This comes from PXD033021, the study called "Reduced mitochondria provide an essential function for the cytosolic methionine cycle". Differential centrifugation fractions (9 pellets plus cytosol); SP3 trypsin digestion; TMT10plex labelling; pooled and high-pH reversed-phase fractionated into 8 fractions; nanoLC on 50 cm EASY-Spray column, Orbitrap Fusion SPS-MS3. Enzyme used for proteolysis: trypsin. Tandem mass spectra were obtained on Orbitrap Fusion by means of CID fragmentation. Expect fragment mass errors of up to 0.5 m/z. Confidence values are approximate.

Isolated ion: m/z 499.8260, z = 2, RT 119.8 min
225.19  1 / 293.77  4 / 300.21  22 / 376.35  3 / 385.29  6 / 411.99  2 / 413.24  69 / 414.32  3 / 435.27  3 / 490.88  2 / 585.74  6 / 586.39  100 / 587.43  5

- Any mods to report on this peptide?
  The answer is yes: acetylation on the N-terminus and a TMT 6/10/11-plex tag on K7.

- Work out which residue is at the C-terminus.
  Lysine (K)

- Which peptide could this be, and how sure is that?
  (+42.01)-SIGIPIK(+229.16) (almost certain)

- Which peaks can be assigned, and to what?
  376.35 (y1), 586.39 (y3), 435.27 (y6 2+), 300.21 (b3), 413.24 (b4), 225.19 (b2-H2O), 385.29 (a4), 414.32 (b4 M+1), 587.43 (y3 M+1)